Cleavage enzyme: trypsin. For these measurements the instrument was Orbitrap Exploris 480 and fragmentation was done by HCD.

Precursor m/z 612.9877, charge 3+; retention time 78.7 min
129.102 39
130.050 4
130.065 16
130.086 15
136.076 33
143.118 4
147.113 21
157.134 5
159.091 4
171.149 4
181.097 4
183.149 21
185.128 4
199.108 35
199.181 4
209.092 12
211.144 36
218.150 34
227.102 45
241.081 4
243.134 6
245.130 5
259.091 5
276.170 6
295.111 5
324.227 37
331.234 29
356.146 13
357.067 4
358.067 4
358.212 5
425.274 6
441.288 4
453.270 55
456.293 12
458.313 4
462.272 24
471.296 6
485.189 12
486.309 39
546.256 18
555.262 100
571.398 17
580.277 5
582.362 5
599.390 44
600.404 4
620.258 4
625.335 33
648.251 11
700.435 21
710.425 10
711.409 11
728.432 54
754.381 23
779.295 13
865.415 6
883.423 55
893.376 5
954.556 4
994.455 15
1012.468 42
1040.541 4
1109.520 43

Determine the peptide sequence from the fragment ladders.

Precursor neutral mass is 1835.941 Da (m/z 612.9877, charge state 3+).

Start at 19.018 (water plus a proton) and follow the y series from the C-terminus:
y1 147.113: +128.095 = K
y2 218.150: +71.037 = A
y3 331.234: +113.084 = L/I
y4 462.272: +131.038 = M
y5 625.335: +163.063 = Y
y6 754.381: +129.046 = E
y7 883.423: +129.042 = E
y8 1012.468: +129.045 = E
y9 1109.520: +97.052 = P
MH+ - last y ion: 727.43 = a gap (residues unknown)

The b-ion series, read from the N-terminus, with a start of 1.007 (one proton):
b2 276.170: +275.163 = possibly F + K
b4 486.309: +210.139 = possibly L/I + P
b5 599.390: +113.081 = L/I
b6 728.432: +129.042 = E

Together the steps give <275.163><210.139>LEPEEEYMLAK, with each open stretch written as its mass. L = Leu or Ile.

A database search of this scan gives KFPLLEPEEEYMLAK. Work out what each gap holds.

275.163 = KF (calculated 275.163)
210.139 = PL (calculated 210.137)
The peptide's calculated mass is 1835.938 Da.

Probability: 0.99
What each peak is:
| m/z | ion |
|---|---|
| 129.102 | y(1)-H2O |
| 130.086 | y(1)-NH3 |
| 136.076 | imm(Y) |
| 147.113 | y(1) |
| 157.134 | internal LA-CO |
| 183.149 | internal PL-CO |
| 185.128 | internal LA |
| 199.108 | internal EP-CO |
| 209.092 | internal EP-H2O |
| 211.144 | internal PL |
| 218.150 | y(2) |
| 227.102 | internal EP |
| 241.081 | internal EE-H2O |
| 243.134 | internal LE |
| 245.130 | internal FP |
| 259.091 | internal EE |
| 276.170 | b(2) |
| 295.111 | internal YM |
| 324.227 | internal PLL |
| 331.234 | y(3) |
| 356.146 | internal EPE |
| 358.212 | internal FPL |
| 453.270 | internal PLLE |
| 458.313 | a(4) |
| 462.272 | y(4) |
| 471.296 | internal FPLL |
| 485.189 | internal EPEE |
| 486.309 | b(4) |
| 546.256 | y(9)-H2O++ |
| 555.262 | y(9)++ |
| 571.398 | a(5) |
| 582.362 | b(5)-NH3 |
| 599.390 | b(5) |
| 625.335 | y(5) |
| 648.251 | internal PEEEY |
| 700.435 | a(6) |
| 710.425 | b(6)-H2O |
| 711.409 | b(6)-NH3 |
| 728.432 | b(6) |
| 754.381 | y(6) |
| 779.295 | internal PEEEYM |
| 865.415 | y(7)-H2O |
| 883.423 | y(7) |
| 994.455 | y(8)-H2O |
| 1012.468 | y(8) |
| 1109.520 | y(9) |